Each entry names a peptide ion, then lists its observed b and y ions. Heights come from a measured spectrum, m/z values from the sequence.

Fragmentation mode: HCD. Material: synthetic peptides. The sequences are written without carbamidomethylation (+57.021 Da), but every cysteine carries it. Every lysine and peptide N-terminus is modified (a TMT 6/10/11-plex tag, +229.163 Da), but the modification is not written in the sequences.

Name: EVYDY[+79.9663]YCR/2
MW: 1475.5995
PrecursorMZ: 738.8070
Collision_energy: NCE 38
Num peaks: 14
175.119 569 y1
335.150 110 y2
359.213 709 b1
458.281 420 b2
498.213 80 y3
621.345 170 b3
736.371 999 b4
741.243 589 y4
856.270 80 y5
979.401 290 b5
1019.333 210 y6
1118.401 240 y7
1142.464 120 b6
1302.495 120 b7

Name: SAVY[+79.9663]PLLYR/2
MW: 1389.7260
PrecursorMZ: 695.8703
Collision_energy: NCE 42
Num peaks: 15
175.119 999 y1
317.202 400 b1
338.182 380 y2
388.239 569 b2
451.266 170 y3
487.308 769 b3
564.350 30 y4
661.403 170 y5
730.337 470 b4
827.390 20 b5
904.433 30 y6
940.474 100 b6
1003.501 30 y7
1053.558 10 b7
1074.538 30 y8

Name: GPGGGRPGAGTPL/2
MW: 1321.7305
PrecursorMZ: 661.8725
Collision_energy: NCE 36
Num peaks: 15
229.155 999 y2
287.192 490 b1
330.202 70 y3
356.209 140 b6²⁺
441.266 40 b3
497.275 80 b10²⁺
498.287 50 b4
547.799 260 b11²⁺
555.309 60 b5
596.325 60 b12²⁺
612.335 150 y7
711.410 100 b6
939.501 40 y11
1036.553 350 y12
1094.590 220 b11

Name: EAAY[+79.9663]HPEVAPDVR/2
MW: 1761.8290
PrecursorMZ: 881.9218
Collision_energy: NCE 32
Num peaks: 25
175.119 130 y1
274.187 999 y2
359.213 160 b1
389.214 10 y3
430.250 100 b2
486.267 130 y4
501.287 100 b3
554.239 10 b7²⁺
557.304 110 y5
603.773 30 b8²⁺
639.292 30 b9²⁺
656.373 90 y6
744.317 130 b4
745.332 60 b11²⁺
794.866 10 b12²⁺
881.376 220 b5
1019.527 70 y9
1107.471 50 b7
1206.539 50 b8
1262.557 20 y10
1277.577 60 b9
1333.594 20 y11
1404.631 40 y12
1489.656 150 b11
1588.725 20 b12

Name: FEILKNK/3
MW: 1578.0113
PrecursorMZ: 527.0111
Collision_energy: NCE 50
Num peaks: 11
376.276 230 y1
377.239 370 b1
480.834 30 y4²⁺
490.319 340 y2
506.281 999 b2
545.357 10 b5²⁺
601.897 10 y6²⁺
619.365 380 b3
732.449 180 b4
847.577 40 y3
960.661 30 y4

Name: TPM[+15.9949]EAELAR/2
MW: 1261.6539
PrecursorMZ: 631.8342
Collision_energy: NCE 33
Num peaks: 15
175.119 410 y1
246.156 30 y2
331.218 999 b1
359.240 300 y3
466.729 110 y8²⁺
488.283 10 y4
559.320 220 y5
575.306 30 b3
688.362 50 y6
704.349 80 b4
775.386 30 b5
904.428 150 b6
932.451 230 y8
1017.512 60 b7
1088.550 50 b8

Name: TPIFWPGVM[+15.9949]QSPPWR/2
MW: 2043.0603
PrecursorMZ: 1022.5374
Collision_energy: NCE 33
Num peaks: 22
175.119 70 y1
331.218 999 b1
428.271 10 b2
458.251 20 y3
541.355 190 b3
555.304 170 y4
585.790 50 y10²⁺
642.336 40 y5
678.830 20 y11²⁺
688.423 330 b4
770.394 30 y6
857.432 30 y14²⁺
874.502 220 b5
917.430 10 y7
1028.577 10 b7
1073.520 10 y9
1127.645 20 b8
1170.572 150 y10
1356.652 30 y11
1489.771 10 b11
1503.720 20 y12
1713.857 30 y14

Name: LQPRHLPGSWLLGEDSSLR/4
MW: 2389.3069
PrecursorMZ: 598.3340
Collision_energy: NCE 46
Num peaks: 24
175.119 559 y1
288.203 140 y2
343.254 220 b1
362.737 130 b4²⁺
375.235 130 y3
376.900 40 b8³⁺
382.183 30 y7²⁺
431.266 300 b5²⁺
462.267 849 y4
471.313 380 b2
487.809 509 b6²⁺
536.335 90 b7²⁺
564.846 430 b8²⁺
577.294 330 y5
608.362 490 b9²⁺
701.401 200 b10²⁺
706.337 130 y6
724.467 100 b4
763.358 999 y7
861.526 50 b5
876.442 380 y8
974.610 100 b6
989.526 40 y9
1215.716 50 b9

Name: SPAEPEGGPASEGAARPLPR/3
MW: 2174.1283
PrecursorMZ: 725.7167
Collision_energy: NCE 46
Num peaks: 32
175.119 310 y1
272.172 240 y2
317.202 759 b1
319.708 20 y5²⁺
355.227 20 y6²⁺
385.256 40 y3
390.746 10 y7²⁺
414.255 30 b2
419.256 220 y8²⁺
482.309 559 y4
483.778 20 y9²⁺
485.292 480 b3
527.294 10 y10²⁺
562.812 20 y11²⁺
611.339 80 y12²⁺
614.335 999 b4
638.410 20 y5
639.849 40 y13²⁺
668.360 210 y14²⁺
709.447 10 y6
711.387 30 b5
732.881 50 y15²⁺
781.408 260 y16²⁺
840.430 60 b6
929.974 50 y19²⁺
954.473 170 b8
966.548 10 y9
1053.580 30 y10
1124.617 10 y11
1221.670 10 y12
1335.713 20 y14
1561.808 10 y16